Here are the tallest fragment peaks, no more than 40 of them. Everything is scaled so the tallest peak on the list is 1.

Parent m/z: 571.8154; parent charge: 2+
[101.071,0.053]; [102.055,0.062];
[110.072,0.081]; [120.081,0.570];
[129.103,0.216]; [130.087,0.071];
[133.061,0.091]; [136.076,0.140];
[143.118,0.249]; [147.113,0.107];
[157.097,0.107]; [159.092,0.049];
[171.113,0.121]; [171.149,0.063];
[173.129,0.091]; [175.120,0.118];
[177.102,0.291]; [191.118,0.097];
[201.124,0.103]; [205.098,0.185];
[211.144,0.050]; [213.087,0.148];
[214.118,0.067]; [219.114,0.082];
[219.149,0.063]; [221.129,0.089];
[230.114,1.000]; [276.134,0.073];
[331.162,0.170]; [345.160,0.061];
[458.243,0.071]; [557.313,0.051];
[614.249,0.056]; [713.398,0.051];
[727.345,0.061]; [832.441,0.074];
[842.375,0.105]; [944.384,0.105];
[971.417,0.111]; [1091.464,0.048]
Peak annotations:
y1 133.06
y2 230.11
y3 331.16
b2 157.10
b8 713.40
y2-NH3 213.09
a2 129.10
int VGG 214.12
int GGVM 345.16
Match: GVVGGVMIVTPN
Confidence: high, 85%
Chemical formula: C50H87N13O15S
Theoretical neutral mass: 1141.6165 Da
Error: -0.2 ppm
Matched intensity: 35%
Bond coverage: 5 of 11
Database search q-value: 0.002
Observed mass: 1141.616 Da
Peptide ends: one end was not made by the enzyme

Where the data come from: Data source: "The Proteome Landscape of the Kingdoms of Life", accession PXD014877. The peptides result from digestion with trypsin. Instrument: Q Exactive, HCD.